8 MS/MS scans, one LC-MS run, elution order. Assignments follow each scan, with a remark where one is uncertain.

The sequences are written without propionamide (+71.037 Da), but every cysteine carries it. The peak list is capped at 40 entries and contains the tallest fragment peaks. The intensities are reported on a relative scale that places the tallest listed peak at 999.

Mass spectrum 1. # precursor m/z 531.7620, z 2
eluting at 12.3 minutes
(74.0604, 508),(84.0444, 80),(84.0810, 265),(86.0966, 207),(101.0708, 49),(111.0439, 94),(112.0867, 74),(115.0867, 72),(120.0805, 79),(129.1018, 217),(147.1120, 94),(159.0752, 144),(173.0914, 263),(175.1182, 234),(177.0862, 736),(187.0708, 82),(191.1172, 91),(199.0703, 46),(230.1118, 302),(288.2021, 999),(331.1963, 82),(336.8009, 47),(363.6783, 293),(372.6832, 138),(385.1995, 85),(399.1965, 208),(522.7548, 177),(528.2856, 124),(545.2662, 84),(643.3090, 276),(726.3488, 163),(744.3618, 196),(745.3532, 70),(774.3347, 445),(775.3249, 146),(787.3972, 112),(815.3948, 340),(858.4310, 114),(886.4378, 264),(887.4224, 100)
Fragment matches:
y2 +TG	177.0862
b6	528.2856
b7 +D	643.3090
b8 +T	744.3618
b8++	372.6832
b9 +A	815.3948
b10 +A	886.4378
y2-H2O	159.0752
y3-H2O	230.1118
b8-H2O	726.3488
b8-H2O++	363.6783
b9-H2O++	399.1965
a9	787.3972
p-H2O++	522.7548
internal TA	173.0914
imm T	74.0604
imm R-NH3	112.0867
Potential peptides:
* RGTGGVDTAATG (0.90)

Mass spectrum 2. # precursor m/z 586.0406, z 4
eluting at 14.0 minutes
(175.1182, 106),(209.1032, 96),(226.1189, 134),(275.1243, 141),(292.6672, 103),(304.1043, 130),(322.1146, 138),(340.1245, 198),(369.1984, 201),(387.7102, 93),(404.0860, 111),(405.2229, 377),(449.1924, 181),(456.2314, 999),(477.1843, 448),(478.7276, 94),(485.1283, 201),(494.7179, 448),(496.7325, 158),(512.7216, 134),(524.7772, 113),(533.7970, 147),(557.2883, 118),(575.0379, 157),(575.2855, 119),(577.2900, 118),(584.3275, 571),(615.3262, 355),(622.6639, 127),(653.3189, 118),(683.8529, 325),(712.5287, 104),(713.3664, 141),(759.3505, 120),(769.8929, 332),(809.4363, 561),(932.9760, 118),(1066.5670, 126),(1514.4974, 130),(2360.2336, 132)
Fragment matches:
y1 +R	175.1182
y3 +HG	369.1984
y4 +S	456.2314
y5 +K	584.3275
y5++	292.6672
y7 +PQ	809.4363
y7++	405.2229
y10 +GSL	1066.5670
y10++	533.7970
y11++ +Y	615.3262
y12++ +H	683.8529
y14++ +TA	769.8929
b3 +DSH	340.1245
b4 +H	477.1843
b3-H2O	322.1146
b9-NH3++	478.7276
a4	449.1924
internal AH	209.1032
internal PQ	226.1189
internal HH	275.1243
Potential peptides:
* DSHHPARTAHYGSLPQKSHGR picked at isotope +2 (0.90)

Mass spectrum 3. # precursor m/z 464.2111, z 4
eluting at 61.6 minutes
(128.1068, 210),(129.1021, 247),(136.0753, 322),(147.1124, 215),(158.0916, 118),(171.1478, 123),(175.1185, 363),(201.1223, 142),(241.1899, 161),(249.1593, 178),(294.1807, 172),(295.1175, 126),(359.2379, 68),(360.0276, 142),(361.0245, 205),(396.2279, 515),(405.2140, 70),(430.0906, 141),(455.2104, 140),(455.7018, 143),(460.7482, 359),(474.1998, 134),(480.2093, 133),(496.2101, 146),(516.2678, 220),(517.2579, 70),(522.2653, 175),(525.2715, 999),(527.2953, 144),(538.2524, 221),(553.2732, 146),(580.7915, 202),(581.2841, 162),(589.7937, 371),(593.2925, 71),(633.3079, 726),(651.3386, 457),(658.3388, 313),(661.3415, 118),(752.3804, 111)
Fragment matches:
y1 +R	175.1185
y4 +EAF	522.2653
y6++ +IR	396.2279
y7++ +E	460.7482
y8++ +E	525.2715
y9++ +E	589.7937
y10++ +S	633.3079
b4	474.1998
b5++ +D	295.1175
y1-NH3	158.0916
y5-NH3	661.3415
y8-H2O++	516.2678
y9-H2O++	580.7915
y9-NH3++	581.2841
Potential peptides:
* M[+15.9949]KD[-18.0106]TDSEEEIREAFR (0.35)
* M[+15.9949]KDTD[-18.0106]SEEEIREAFR (0.30)
* M[+15.9949]KDT[-18.0106]DSEEEIREAFR (0.20)
The site of the modification is ambiguous.

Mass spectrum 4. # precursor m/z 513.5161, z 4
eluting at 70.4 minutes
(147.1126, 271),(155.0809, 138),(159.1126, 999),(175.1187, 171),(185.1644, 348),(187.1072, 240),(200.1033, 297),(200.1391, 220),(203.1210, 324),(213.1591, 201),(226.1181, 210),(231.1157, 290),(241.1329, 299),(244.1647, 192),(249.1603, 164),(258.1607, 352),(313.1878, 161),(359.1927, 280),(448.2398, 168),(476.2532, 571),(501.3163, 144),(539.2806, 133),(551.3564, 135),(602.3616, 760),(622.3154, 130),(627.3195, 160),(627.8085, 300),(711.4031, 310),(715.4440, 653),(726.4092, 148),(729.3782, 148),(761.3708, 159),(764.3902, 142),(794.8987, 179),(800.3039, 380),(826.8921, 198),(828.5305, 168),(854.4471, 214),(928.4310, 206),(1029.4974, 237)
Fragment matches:
y1 +K	147.1126
y3 +PD	359.1927
y14++	761.3708
y15++ +M	826.8921
y17+++ +VL	622.3154
b2 +SV	187.1072
y5-CH4SO	539.2806
y14-CH4SO++	729.3782
y15-CH4SO++	794.8987
a2	159.1126
Potential peptides:
* SVVLMSHLGRPDGVPM[+15.9949]PDK (0.25)
* anything else (0.75)

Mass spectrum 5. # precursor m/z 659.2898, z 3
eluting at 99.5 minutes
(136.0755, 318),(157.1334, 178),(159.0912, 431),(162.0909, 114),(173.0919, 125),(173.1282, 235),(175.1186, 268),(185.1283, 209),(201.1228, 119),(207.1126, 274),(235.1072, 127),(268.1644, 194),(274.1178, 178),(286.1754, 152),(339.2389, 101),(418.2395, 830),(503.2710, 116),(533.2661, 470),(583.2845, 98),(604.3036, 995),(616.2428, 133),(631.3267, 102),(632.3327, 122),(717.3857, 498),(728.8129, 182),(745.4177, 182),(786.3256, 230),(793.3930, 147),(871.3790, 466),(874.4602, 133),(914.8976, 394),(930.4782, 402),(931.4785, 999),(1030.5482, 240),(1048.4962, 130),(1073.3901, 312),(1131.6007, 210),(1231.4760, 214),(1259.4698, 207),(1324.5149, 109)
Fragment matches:
y1 +R	175.1186
y4 +GSV	418.2395
y5 +D	533.2661
y6 +A	604.3036
y7 +L	717.3857
y13++	728.8129
y14++ +D	786.3256
y16++ +GL	871.3790
y17++ +S	914.8976
b2 +FS	235.1072
b10	1073.3901
b11 +W	1259.4698
b3-H2O	274.1178
a2	207.1126
a11	1231.4760
internal LA-CO	157.1334
internal LA	185.1283
imm W	159.0912
Potential peptides:
* FSGLDQCDGGWLADGSVR plus a sodium ion in place of a proton (+21.982 Da), site not determined (0.90)

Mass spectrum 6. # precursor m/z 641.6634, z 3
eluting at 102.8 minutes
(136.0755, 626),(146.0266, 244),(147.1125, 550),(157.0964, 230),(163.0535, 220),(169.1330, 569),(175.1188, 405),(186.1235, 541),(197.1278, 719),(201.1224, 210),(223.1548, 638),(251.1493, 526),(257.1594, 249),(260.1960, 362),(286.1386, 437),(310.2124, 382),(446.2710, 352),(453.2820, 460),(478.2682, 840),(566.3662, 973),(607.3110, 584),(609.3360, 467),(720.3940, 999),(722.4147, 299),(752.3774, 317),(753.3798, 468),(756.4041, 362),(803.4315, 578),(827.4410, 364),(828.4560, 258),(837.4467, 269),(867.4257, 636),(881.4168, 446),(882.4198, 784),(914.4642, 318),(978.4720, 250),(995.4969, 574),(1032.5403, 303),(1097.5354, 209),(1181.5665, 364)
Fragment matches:
y1 +K	147.1125
y2 +I	260.1960
y4 +SM	478.2682
y5 +E	607.3110
y6 +L	720.3940
y7 +M[+15.9949]	867.4257
b3 +AGK	257.1594
b7	756.4041
b8 +A	827.4410
y7-CH4SO	803.4315
y9-CH4SO	1032.5403
Potential peptides:
* AGKP[+15.9949]VICATQM[+15.9949]LESMIK (0.30)
* anything else (0.70)

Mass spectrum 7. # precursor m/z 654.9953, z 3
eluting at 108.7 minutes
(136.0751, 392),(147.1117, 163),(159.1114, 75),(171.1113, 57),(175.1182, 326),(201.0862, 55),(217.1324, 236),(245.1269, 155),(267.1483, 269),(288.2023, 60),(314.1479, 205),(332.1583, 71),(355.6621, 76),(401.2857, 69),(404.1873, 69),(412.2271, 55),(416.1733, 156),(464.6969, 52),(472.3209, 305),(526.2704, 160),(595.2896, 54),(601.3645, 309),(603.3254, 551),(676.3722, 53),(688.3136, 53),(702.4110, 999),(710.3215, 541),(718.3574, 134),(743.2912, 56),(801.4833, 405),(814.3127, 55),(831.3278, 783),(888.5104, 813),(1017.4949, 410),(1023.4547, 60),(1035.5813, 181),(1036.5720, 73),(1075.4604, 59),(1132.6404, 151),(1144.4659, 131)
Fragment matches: nothing assigned
Potential peptides: not identified

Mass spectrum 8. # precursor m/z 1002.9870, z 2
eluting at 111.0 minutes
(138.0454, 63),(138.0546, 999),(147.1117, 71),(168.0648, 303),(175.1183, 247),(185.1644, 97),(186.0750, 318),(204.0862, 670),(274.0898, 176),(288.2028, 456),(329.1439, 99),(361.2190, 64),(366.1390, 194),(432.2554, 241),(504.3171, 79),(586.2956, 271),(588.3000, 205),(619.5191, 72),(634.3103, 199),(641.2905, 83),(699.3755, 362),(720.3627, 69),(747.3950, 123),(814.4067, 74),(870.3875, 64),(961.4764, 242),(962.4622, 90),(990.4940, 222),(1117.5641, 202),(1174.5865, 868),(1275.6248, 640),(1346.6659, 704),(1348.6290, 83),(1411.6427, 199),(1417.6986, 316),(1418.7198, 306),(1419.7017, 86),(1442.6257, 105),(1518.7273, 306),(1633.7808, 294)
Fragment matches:
y1 +R	175.1183
y5	586.2956
y6 +I	699.3755
y7 +D	814.4067
y8 +F	961.4764
y10 +GV	1117.5641
y11 +G	1174.5865
y12 +T	1275.6248
y13 +A	1346.6659
y14 +A	1417.6986
y15 +T	1518.7273
y16 +D	1633.7808
b16	1419.7017
b8-H2O	641.2905
b11-H2O	870.3875
internal GGVD	329.1439
Potential peptides:
* GTGGVDTAATGGVFDISNLD[-18.0106]R (0.50)
* GTGGVDTAATGGVFDIS[-18.0106]NLDR (0.35)
The site of the modification is ambiguous.

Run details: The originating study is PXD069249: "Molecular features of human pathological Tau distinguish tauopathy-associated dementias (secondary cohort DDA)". Derived from Homo sapiens. Sample details: material: brain tissue, Brodmann area 39; extract: sarkosyl-insoluble fraction; clinical group: corticobasal degeneration. The proteins underwent trypsin digestion. The measurements used Q Exactive HF as the mass spectrometer and HCD for fragmentation.